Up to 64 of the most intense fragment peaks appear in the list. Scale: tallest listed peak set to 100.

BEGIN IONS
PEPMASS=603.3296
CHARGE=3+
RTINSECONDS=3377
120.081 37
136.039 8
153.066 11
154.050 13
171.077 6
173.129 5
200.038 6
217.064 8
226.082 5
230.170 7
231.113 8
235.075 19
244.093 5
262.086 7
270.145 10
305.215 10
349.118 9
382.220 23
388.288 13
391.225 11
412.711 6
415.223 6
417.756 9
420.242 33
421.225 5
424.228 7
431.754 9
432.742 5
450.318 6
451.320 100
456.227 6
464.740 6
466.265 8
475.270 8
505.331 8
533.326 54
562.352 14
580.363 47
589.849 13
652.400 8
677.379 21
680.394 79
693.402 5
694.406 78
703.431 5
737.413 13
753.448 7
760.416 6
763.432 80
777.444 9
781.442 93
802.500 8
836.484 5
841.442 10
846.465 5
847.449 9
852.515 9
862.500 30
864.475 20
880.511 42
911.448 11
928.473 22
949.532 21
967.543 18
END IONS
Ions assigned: 451.320 y1 | 580.363 y2 | 694.406 y3 | 841.442 y4 | 421.225 y4++ | 928.473 y5 | 464.740 y5++ | 420.242 b1 | 533.326 b2 | 680.394 b3 | 781.442 b4 | 880.511 b5 | 967.543 b6 | 562.352 y2-H2O | 677.379 y3-NH3 | 777.444 y4-CH4SO | 412.711 y4-NH3++ | 864.475 y5-CH4SO | 911.448 y5-NH3 | 432.742 y5-CH4SO++ | 456.227 y5-NH3++ | 763.432 b4-H2O | 862.500 b5-H2O | 949.532 b6-H2O | 505.331 a2 | 652.400 a3 | 753.448 a4 | 852.515 a5 | 217.064 int SM[Oxidation]-H2O | 226.082 int NE-H2O | 235.075 int SM[Oxidation] | 244.093 int NE | 262.086 int M[Oxidation]N | 349.118 int SM[Oxidation]N | 120.081 F immonium | 305.215 whole tag
Matches:
1. [TMTpro]-DIFTVSM[Oxidation]NEK[TMTpro] 0.99
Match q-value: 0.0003 | Protein: Sulfotransferase 4A1 (Sult4a1, P63046) | Precursor neutral mass: 1806.967 Da | Order taken from the database: none

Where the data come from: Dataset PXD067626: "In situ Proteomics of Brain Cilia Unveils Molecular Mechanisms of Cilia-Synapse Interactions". In terms of species, the sample is from Mus musculus. The sample: extract: streptavidin-enriched biotinylated proteins; fraction: fraction 7. The proteins had been digested by trypsin. The data were collected using HCD fragmentation.